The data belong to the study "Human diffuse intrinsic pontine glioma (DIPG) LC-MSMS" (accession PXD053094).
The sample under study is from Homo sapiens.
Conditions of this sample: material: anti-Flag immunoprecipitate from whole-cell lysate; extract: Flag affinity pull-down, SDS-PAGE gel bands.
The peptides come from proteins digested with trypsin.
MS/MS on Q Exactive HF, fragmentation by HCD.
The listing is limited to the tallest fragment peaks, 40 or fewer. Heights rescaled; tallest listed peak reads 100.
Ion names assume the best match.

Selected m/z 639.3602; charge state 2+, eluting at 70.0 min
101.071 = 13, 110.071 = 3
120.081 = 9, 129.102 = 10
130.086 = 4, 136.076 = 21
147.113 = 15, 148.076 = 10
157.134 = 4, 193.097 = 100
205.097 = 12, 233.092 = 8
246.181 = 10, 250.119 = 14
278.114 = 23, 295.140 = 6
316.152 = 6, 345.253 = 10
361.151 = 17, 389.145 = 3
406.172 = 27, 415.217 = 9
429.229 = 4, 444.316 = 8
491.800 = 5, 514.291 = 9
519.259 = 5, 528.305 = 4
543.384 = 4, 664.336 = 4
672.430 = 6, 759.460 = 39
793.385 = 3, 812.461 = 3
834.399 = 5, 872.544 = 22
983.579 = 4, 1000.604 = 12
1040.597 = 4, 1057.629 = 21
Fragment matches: 147.113: y1, 246.181: y2, 345.253: y3, 444.316: y4, 543.384: y5, 672.430: y6, 759.460: y7, 872.544: y8, 1000.604: y9, 1057.629: y10, 278.114: b2, 406.172: b3, 519.259: b4, 834.399: b7, 129.102: y1-H2O, 130.086: y1-NH3, 983.579: y9-NH3, 491.800: y9-H2O(2+), 1040.597: y10-NH3, 389.145: b3-NH3, 193.097: a1, 250.119: a2, 316.152: SEV internal, 415.217: SEVV internal, 101.071: imm. Q, 136.076: imm. Y
Peptide candidates: {"[Carbamidomethyl]-YGQISEVVVVK": 0.75, "something unlisted": 0.25}
Precursor neutral mass: 1276.706 Da